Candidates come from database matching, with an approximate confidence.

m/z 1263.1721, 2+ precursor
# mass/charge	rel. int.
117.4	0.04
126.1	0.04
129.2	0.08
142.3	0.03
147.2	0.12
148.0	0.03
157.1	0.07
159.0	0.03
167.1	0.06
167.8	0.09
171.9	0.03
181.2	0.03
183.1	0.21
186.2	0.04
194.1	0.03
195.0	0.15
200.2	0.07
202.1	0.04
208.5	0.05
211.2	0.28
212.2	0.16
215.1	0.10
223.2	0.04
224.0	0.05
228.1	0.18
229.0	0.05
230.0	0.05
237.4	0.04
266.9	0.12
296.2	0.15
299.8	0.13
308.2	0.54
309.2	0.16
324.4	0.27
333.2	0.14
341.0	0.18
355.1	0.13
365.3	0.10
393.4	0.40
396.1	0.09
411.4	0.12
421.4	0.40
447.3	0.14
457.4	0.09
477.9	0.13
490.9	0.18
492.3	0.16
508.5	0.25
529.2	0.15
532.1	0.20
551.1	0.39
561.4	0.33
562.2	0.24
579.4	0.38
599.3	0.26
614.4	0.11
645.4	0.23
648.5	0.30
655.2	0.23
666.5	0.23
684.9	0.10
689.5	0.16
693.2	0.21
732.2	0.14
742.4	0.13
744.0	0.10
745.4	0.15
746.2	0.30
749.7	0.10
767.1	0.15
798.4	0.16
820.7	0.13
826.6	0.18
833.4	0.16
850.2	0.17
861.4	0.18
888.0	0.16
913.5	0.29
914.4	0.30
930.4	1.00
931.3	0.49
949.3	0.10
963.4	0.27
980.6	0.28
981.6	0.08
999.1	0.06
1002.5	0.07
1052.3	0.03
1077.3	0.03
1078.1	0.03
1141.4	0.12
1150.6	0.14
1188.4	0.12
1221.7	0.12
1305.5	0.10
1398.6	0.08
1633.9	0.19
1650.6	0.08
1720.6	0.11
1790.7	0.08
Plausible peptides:
1) VQPPLLSASTGGVLQFPSGQNNSVK (99%)
Mods: none; Calculated monoisotopic mass: 2524.3286 Da; Observed mass: 2524.330 Da
Assignments: 147.2 = y1+, 333.2 = y3+, 447.3 = y4+, 561.4 = y5+, 689.5 = y6+, 746.2 = y7+, 833.4 = y8+, 930.4 = y9+, 1077.3 = y10+, 1790.7 = y18+, 228.1 = b2+, 648.5 = b6+, 129.2 = y1-H2O+, 913.5 = y9-NH3+, 211.2 = b2-NH3+, 308.2 = b3-NH3+, 200.2 = a2+, 931.3 = y9+ 13C

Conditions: The digestion used trypsin. What were the spectra measured on? Orbitrap Fusion Lumos. Fragment masses are of low resolution, good to about 0.5 m/z.